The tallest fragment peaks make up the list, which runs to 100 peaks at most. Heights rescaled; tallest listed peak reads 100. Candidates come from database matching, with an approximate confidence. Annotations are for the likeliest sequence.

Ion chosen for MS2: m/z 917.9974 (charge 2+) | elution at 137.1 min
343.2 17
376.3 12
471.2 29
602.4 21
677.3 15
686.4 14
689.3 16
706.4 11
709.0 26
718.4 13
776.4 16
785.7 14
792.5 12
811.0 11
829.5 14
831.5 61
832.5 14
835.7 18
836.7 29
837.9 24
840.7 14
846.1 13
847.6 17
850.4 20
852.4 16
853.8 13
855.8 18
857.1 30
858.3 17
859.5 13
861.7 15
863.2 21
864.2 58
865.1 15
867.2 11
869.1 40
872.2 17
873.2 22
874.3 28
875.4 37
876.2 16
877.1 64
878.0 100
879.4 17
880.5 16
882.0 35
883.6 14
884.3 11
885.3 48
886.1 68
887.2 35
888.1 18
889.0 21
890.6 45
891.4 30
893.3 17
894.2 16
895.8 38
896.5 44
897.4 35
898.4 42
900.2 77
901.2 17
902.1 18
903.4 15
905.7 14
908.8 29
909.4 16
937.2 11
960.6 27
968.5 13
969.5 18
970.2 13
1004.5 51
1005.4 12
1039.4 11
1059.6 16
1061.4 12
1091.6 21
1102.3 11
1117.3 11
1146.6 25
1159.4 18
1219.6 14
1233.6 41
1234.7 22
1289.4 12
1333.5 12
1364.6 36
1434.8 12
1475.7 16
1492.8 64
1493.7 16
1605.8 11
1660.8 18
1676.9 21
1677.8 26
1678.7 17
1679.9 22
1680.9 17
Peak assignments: y13 = 1492.8 | y7 = 831.5 | b7 = 1004.5 | y11 = 1233.6 | b6 = 875.4 | y12 = 1364.6 | b2 = 471.2 | prec-H2O²⁺ = 908.8 | y8 = 960.6 | y10 = 1146.6 | y11 13C = 1234.7 | b8 = 1091.6 | b3 = 602.4 | b13 = 1660.8 | b1 = 343.2 | y9 = 1059.6 | y13-NH3 = 1475.7 | b5 = 776.4 | b4 = 689.3 | y13 13C = 1493.7 | y7 13C = 832.5 | b9 = 1219.6 | b7 13C = 1005.4 | b11 = 1434.8
Top hit: (tmt)-IQMSSVESQNTLLR, very strong
Modified residues: a TMT 6/10/11-plex tag on the N-terminus | Molecular formula: C74[13C]4H136N21[15N]O26S | Monoisotopic mass: 1833.9821 Da | Mass error: -1.0 ppm | Intensity explained: 27% | Backbone bonds with an ion: 11 of 13 | Species: Mus musculus | Measured neutral mass: 1833.980 Da | Stretches of unproven order: N10-T11

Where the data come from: The sample under study is from Mus musculus. The study tests whether alternative complement pathway factor B (Cfb) is needed for sub-RPE deposit formation in Efemp1 R345W knock-in mice, a model with features of age-related macular degeneration. Eye proteomes from aged mice of different genotypes were compared by TMT11 multiplexed quantitative proteomics. All runs are fractions of one pooled labelled sample. Protease: trypsin. Setup: Orbitrap Fusion Lumos, CID. The fragment scans are low resolution (about ±0.5 m/z).